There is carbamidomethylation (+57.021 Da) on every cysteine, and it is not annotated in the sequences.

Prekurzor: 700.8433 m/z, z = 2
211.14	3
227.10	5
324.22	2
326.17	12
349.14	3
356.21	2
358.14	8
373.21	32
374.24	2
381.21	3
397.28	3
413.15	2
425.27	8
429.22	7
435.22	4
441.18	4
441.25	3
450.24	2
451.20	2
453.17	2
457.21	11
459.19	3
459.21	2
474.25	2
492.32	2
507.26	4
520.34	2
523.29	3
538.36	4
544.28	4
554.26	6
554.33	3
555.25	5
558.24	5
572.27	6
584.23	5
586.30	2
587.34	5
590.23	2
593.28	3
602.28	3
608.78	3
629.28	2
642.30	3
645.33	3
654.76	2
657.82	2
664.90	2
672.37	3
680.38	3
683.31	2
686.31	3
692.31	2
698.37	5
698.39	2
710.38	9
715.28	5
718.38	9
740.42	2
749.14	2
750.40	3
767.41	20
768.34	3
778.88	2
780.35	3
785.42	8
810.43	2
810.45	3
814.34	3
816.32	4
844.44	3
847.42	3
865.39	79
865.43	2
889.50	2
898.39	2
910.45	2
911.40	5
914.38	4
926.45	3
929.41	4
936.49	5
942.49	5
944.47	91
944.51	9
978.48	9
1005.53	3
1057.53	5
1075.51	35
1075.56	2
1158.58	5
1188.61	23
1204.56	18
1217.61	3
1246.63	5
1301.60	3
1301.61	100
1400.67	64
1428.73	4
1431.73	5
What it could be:
* VPEMPEMTLPEK [0.99]
Modified residues: none | Calculated monoisotopic mass: 1399.6727 Da | Error: -0.5 ppm | Intensity explained: 53% | Bond coverage: 8 of 11 | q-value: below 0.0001 | Neutral mass: 1399.672 Da | Residues the ladder does not order: T8-L9, P10-K12
Peak identities:
m/z 373.21: y3
m/z 587.34: y5
m/z 718.38: y6
m/z 847.42: y7
m/z 944.47: y8
m/z 1075.51: y9
m/z 1204.56: y10
m/z 1301.61: y11
m/z 326.17: b3
m/z 457.21: b4
m/z 554.26: b5
m/z 814.34: b7
m/z 642.30: y11-H2O++
m/z 429.22: a4
m/z 1400.67: precursor
m/z 227.10: internal PE
m/z 358.14: internal PEM
m/z 459.19: internal PEMT
m/z 572.27: internal PEMTL
m/z 584.23: internal PEMPE
m/z 715.28: internal PEMPEM

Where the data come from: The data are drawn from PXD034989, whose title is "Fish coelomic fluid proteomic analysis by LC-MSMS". The sample was digested using trypsin. Mass spectrometer: timsTOF Pro.